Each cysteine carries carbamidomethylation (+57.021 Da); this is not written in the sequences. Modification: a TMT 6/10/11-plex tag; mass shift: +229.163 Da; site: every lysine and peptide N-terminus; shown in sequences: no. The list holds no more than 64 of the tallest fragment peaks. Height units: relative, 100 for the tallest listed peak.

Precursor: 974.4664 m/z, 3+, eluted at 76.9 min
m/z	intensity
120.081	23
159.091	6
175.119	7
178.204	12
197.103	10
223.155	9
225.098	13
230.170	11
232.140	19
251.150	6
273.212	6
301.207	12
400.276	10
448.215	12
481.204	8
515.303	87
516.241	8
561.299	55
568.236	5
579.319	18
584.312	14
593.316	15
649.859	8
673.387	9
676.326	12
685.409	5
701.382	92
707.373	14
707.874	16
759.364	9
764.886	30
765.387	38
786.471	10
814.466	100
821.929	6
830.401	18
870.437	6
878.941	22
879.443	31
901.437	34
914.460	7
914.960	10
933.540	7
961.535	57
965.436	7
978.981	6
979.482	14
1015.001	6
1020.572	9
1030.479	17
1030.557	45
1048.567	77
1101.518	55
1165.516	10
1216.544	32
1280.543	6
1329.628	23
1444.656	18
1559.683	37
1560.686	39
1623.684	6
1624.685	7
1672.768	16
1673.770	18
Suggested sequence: AVDWIFSHIDDLDAEAAM(ox)DISEGR
How sure: near certain, 99%
Mods: oxidation on M18
Theoretical neutral mass: 2920.3752 Da
Precursor mass error: +0.7 ppm
Species: Mus musculus
Order not shown by the fragments: A16-M18, S21-E22
Labelled peaks: 175.119 is y1; 232.140 is y2; 448.215 is y4; 561.299 is y5; 676.326 is y6; 965.436 is y9; 1165.516 is y11; 1280.543 is y12; 1623.684 is y15; 301.207 is b1; 400.276 is b2; 515.303 is b3; 701.382 is b4; 814.466 is b5; 961.535 is b6; 1048.567 is b7; 593.316 is b8^2; 649.859 is b9^2; 707.373 is b10^2; 764.886 is b11^2; 878.941 is b13^2; 914.460 is b14^2; 978.981 is b15^2; 759.364 is y7-CH4SO; 830.401 is y8-CH4SO; 901.437 is y9-CH4SO; 1030.479 is y10-CH4SO; 1101.518 is y11-CH4SO; 1216.544 is y12-CH4SO; 1329.628 is y13-CH4SO; 1444.656 is y14-CH4SO; 1559.683 is y15-CH4SO; 1672.768 is y16-CH4SO; 1030.557 is b7-H2O; 584.312 is b8-H2O^2; 273.212 is a1; 673.387 is a4; 786.471 is a5; 933.540 is a6; 1020.572 is a7; 197.103 is int. SH-CO; 223.155 is int. HI-CO; 225.098 is int. SH; 251.150 is int. HI; 481.204 is int. HIDD; 120.081 is imm(F); 159.091 is imm(W); 230.170 is tag ion; 707.874 is b10^2 13C; 765.387 is b11^2 13C; 879.443 is b13^2 13C; 914.960 is b14^2 13C; 1560.686 is y15-CH4SO 13C; 1624.685 is y15 13C; 1673.770 is y16-CH4SO 13C

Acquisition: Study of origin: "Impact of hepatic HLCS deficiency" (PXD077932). Organism(s): Mus musculus. Recorded for this sample: run type: fraction series; material: liver; genotype: Hlcs floxed; time: 24 h fasted; tmt mix: eGFP-injected control and iCre-injected Hlcs liver knockout; fraction: 2. Digest: trypsin. Spectra were acquired by HCD fragmentation; the instrument was Orbitrap Fusion Lumos.